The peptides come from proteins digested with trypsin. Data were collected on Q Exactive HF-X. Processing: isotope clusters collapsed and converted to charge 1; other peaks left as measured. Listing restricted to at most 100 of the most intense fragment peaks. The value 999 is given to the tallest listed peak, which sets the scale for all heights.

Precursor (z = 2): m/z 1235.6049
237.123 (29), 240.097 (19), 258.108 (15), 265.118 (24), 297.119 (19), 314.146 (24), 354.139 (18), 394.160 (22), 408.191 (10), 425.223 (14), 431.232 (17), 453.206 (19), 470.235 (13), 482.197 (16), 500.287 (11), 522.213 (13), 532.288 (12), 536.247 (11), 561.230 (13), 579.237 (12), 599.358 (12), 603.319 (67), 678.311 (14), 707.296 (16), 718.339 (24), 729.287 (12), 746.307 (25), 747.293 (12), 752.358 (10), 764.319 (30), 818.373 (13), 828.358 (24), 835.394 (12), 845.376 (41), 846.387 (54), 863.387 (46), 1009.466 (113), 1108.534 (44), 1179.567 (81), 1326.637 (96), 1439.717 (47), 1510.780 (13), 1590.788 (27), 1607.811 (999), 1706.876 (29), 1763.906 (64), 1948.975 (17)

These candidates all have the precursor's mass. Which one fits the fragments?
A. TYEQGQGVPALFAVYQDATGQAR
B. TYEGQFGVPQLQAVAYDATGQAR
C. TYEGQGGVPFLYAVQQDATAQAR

Select A (TYEQGQGVPALFAVYQDATGQAR). Totals of matched b and y ions: 20 for A, 7 for B and 3 for C.

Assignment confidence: 0.99
Fragment assignments: 237.12 a2, 240.10 internal EQ-H2O, 258.11 internal EQ, 265.12 b2, 314.15 internal QGQ, 394.16 b3, 431.23 y4, 500.29 internal PALFA, 522.21 b4, 532.29 y5, 561.23 b5-H2O, 579.24 b5, 603.32 y6, 707.30 b6, 718.34 y7, 746.31 b7-H2O, 747.29 b7-NH3, 764.32 b7, 835.39 a8, 845.38 b8-H2O, 863.39 b8, 1009.47 y9, 1108.53 y10, 1179.57 y11, 1326.64 y12, 1439.72 y13, 1590.79 y15-NH3, 1607.81 y15, 1706.88 y16, 1763.91 y17, 1948.98 y19